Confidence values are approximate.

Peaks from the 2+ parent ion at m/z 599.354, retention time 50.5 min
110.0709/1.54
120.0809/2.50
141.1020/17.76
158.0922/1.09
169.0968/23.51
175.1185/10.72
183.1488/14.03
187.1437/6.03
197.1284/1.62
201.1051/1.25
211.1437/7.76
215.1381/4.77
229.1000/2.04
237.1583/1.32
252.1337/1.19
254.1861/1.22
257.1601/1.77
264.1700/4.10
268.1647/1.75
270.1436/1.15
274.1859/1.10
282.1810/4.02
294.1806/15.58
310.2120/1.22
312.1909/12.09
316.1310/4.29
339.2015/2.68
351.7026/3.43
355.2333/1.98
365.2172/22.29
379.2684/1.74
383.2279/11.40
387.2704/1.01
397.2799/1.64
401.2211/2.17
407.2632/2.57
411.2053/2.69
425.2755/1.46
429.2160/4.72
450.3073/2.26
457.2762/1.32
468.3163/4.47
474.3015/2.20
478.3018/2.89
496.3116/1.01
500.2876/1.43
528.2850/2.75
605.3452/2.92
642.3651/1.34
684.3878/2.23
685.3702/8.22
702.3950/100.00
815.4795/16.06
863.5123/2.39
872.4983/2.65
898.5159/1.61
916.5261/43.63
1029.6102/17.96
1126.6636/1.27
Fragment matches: y1 +R 175.12, y2 +V 274.19, y3 +L 387.27, y4 +S 474.30, y5 +M 605.35, y6 +P 702.40, y6 2+ 351.70, y7 +I 815.48, y8 +T 916.53, y9 +I 1029.61, y10 +P 1126.66, b2 +AP 169.10, b3 +I 282.18, b4 +T 383.23, b5 +I 496.31, y1-NH3 158.09, y2-NH3 257.16, y4-NH3 457.28, y6-H2O 684.39, y6-NH3 685.37, y8-H2O 898.52, b3-H2O 264.17, b4-H2O 365.22, b5-H2O 478.30, a2 141.10, a3 254.19, a4 355.23, a5 468.32, int PI-CO 183.15, int IT-CO 187.14, int IT-H2O 197.13, int PM-CO 201.11, int PI 211.14, int IT 215.14, int PM 229.10, int PIT-H2O 294.18, int PIT 312.19, int PMS 316.13, int PITI 425.28, int IPMS 429.22, int PMSLV 528.29
Peptide: APITIPMSLVR
Estimated confidence: 0.99
Modifications: none; Formula: C54H96N14O14S; Measured neutral mass: 1196.693 Da; Residues the ladder does not order: none

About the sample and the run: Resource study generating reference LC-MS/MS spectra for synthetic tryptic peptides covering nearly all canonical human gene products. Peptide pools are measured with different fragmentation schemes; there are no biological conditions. The sample: run type: standard. Fragmentation was done with HCD. These are synthetic peptides, not a digest.